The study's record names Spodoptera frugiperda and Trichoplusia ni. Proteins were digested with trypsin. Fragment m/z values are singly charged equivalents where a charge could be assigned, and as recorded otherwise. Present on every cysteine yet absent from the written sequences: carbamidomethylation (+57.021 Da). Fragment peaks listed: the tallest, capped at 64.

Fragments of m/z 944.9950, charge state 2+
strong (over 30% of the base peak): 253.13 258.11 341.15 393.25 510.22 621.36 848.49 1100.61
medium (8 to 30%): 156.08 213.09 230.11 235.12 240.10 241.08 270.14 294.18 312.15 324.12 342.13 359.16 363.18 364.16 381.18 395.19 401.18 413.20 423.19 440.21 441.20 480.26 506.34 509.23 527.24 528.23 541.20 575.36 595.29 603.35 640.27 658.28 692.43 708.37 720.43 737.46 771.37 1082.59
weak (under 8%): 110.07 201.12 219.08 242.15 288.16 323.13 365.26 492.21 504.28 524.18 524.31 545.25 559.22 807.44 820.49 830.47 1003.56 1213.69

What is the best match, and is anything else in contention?
QETVSMIPPVVLDVQPH
Estimated confidence: 0.99

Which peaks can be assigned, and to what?
1100.61,y10
253.13,y2
621.36,int(PPVVLD)
393.25,int(PPVV)
258.11,b2
341.15,b3-H2O
294.18,int(PPV)
506.34,int(PPVVL)
156.08,y1
235.12,y2-H2O
359.16,b3
658.28,b6-H2O
342.13,b3-NH3
441.20,b4-NH3
364.16,y3-NH3
440.21,b4-H2O
528.23,b5-NH3
771.37,b7-H2O
240.10,b2-H2O
1082.59,y10-H2O
230.11,a2
595.29,y5
381.18,y3
270.14,int(TVS-H2O)
527.24,b5-H2O
480.26,y4
241.08,b2-NH3
363.18,y3-H2O
708.37,y6
219.08,int(SM)
807.44,y7
1003.56,y9
524.31,int(PVVLD)
110.07,immonium H
545.25,b5
1213.69,y11
288.16,int(TVS)
201.12,int(TV)

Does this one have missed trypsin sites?
No site was missed.